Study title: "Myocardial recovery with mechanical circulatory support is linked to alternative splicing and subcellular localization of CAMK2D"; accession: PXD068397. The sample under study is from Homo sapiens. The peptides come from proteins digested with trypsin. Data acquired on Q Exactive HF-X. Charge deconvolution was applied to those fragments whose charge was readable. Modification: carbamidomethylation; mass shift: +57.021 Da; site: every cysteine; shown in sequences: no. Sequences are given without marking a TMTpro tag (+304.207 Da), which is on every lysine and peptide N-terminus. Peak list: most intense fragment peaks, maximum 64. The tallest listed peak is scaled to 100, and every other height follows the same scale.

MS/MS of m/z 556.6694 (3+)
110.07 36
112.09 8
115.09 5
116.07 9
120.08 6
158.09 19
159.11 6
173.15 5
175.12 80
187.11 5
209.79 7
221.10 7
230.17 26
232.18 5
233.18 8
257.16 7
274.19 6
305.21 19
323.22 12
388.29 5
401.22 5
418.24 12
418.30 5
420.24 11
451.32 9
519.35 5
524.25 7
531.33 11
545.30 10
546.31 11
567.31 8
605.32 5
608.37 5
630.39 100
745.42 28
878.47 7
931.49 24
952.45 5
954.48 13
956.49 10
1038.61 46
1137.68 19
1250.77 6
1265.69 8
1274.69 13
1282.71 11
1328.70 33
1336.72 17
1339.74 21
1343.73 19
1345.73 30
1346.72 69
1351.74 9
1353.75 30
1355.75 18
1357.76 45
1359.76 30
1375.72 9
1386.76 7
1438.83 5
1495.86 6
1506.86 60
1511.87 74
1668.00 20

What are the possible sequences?
KGEDVLGSVR
Confidence in the match: confident

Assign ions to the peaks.
630.39 y6, 175.12 y1, 1038.61 b4, 745.42 y7, 931.49 y9, 1668.00 precursor, 1137.68 b5, 158.09 y1-NH3, 305.21 tag ion, 418.24 y4, 531.33 y5, 112.09 Imm-R-NH3, 257.16 y2-NH3, 274.19 y2, 1250.77 b6, 401.22 y4-NH3